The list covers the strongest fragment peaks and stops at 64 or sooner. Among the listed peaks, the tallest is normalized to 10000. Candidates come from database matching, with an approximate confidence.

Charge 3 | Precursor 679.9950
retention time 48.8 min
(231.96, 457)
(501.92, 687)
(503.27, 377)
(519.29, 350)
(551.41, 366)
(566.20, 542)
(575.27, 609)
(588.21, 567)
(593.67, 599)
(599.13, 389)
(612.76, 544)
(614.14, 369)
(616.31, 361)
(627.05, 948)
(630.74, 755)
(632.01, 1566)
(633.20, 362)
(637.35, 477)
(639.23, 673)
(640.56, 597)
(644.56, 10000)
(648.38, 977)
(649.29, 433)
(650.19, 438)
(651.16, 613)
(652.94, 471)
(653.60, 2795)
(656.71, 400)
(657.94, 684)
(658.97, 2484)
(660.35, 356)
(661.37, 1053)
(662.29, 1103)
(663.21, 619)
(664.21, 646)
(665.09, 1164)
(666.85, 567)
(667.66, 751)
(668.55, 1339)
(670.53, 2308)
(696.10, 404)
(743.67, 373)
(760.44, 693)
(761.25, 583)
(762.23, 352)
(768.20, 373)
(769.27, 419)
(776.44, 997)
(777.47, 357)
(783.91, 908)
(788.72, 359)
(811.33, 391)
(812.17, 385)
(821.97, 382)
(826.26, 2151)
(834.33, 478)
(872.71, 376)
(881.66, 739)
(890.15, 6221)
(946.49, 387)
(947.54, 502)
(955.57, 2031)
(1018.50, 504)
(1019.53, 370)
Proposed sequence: [+57.0215]-AMKDEEKMELQEMQLK (fair, 80%) / anything else (speculative, 20%)
Observed mass: 2036.963 Da
Annotation: 890.15: y14++ or b14++, 826.26: y13++ or b13++, 955.57: y15++, 632.01: b10++, 776.44: y6, 648.38: y5, 1018.50: y8, 649.29: y5 13C, 503.27: b4, 1019.53: y8 13C, 777.47: y6 13C, 519.29: y4

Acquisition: Source species: Mus musculus. Proteins were proteolysed with trypsin. Mass spectrometer: LTQ Orbitrap Elite. Fragmentation method: CID. Low-resolution MS/MS; allow 0.5 m/z on fragment masses.